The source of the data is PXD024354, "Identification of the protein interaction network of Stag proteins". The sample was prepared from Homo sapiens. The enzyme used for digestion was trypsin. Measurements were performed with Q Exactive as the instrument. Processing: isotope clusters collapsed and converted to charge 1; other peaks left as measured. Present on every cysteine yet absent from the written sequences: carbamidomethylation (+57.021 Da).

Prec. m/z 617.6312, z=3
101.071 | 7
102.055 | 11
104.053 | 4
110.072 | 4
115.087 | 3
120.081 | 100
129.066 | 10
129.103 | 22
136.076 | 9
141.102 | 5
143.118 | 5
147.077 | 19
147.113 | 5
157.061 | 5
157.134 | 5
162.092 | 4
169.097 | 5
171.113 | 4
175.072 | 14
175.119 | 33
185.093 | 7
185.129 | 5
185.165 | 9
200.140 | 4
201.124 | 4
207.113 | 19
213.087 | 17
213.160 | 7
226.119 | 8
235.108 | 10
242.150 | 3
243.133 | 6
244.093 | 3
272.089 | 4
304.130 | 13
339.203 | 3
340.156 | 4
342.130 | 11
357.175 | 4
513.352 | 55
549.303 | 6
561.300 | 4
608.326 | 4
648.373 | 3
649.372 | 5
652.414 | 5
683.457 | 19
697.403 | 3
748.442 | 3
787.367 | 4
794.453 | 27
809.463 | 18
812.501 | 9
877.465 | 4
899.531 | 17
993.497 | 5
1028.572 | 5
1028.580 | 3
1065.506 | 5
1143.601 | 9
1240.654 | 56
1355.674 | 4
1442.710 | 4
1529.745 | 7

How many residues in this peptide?
17 residues long.

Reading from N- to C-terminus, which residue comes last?
R (arginine).

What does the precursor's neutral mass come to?
It is 1849.872 Da, since (m/z − 1.00728) × 3 gives that value.

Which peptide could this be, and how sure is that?
SSFSSDPDESEGIPLKR
Conf.: near certain, 99%
Competing matches: nothing close

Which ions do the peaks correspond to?
102.06 imm E, 120.08 imm F, 143.12 GI-CO internal, 147.08 a2, 157.06 b2-H2O, 171.11 GI internal, 175.07 b2, 175.12 y1, 185.09 DP-CO internal, 200.14 y3-NH3^2, 207.11 SF-CO internal, 213.09 DP internal, 235.11 SF internal, 304.13 b3-H2O, 342.13 PDE internal, 513.35 y4, 683.46 y6, 812.50 y7, 899.53 y8, 1028.57 y9, 1143.60 y10, 1240.65 y11, 1355.67 y12, 1442.71 y13, 1529.75 y14